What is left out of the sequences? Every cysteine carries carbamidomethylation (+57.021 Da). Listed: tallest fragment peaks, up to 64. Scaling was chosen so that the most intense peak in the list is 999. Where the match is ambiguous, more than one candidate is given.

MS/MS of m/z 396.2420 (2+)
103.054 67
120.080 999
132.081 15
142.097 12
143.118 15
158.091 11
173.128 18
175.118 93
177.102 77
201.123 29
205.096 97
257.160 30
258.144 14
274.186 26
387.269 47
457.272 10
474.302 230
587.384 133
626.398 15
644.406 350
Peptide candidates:
- FGLSVLR - 50%
- FGISVLR - 50%
Peak assignments, taking the likeliest candidate: 120.080 is immonium F; 158.091 is y1-NH3+; 173.128 is int(LS-CO); 175.118 is y1+; 177.102 is a2+; 201.123 is int(LS); 205.096 is b2+; 258.144 is int(GLS); 387.269 is y3+; 457.272 is y4-NH3+; 474.302 is y4+; 587.384 is y5+; 626.398 is y6-H2O+; 644.406 is y6+

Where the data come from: Enzyme used for proteolysis: trypsin. Tandem mass spectra were obtained on Q Exactive by means of HCD fragmentation.